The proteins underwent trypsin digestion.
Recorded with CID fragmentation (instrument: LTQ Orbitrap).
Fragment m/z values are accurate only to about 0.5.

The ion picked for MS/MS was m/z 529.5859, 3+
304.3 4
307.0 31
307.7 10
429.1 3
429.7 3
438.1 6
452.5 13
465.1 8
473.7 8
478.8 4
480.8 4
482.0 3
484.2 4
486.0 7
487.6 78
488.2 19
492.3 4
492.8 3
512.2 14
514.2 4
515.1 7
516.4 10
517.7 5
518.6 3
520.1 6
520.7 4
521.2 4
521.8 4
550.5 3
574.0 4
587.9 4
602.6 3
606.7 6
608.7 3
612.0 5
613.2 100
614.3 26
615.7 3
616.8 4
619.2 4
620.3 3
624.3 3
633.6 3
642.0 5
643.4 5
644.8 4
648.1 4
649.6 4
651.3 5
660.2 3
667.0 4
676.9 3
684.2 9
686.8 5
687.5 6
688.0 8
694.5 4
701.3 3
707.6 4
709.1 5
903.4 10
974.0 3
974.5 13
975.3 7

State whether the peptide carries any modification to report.
The answer is no.

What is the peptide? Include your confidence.
1. KGDPVDQYAPPDER (prob. 99%)

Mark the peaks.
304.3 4 ?
307.0 31 b6²⁺ or y5²⁺
307.7 10 ?
429.1 3 ?
429.7 3 ?
438.1 6 ?
452.5 13 b8²⁺
465.1 8 ?
473.7 8 ?
478.8 4 ?
480.8 4 ?
482.0 3 ?
484.2 4 ?
486.0 7 ?
487.6 78 b9²⁺
488.2 19 ?
492.3 4 ?
492.8 3 ?
512.2 14 ?
514.2 4 ?
515.1 7 ?
516.4 10 y4
517.7 5 ?
518.6 3 ?
520.1 6 ?
520.7 4 ?
521.2 4 ?
521.8 4 ?
550.5 3 ?
574.0 4 ?
587.9 4 ?
602.6 3 ?
606.7 6 ?
608.7 3 ?
612.0 5 ?
613.2 100 y5
614.3 26 y5 M+1
615.7 3 ?
616.8 4 ?
619.2 4 ?
620.3 3 ?
624.3 3 ?
633.6 3 ?
642.0 5 ?
643.4 5 ?
644.8 4 ?
648.1 4 ?
649.6 4 ?
651.3 5 ?
660.2 3 ?
667.0 4 ?
676.9 3 ?
684.2 9 y6
686.8 5 ?
687.5 6 ?
688.0 8 ?
694.5 4 ?
701.3 3 ?
707.6 4 ?
709.1 5 ?
903.4 10 b8
974.0 3 ?
974.5 13 b9
975.3 7 ?

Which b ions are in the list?
b8 and b9.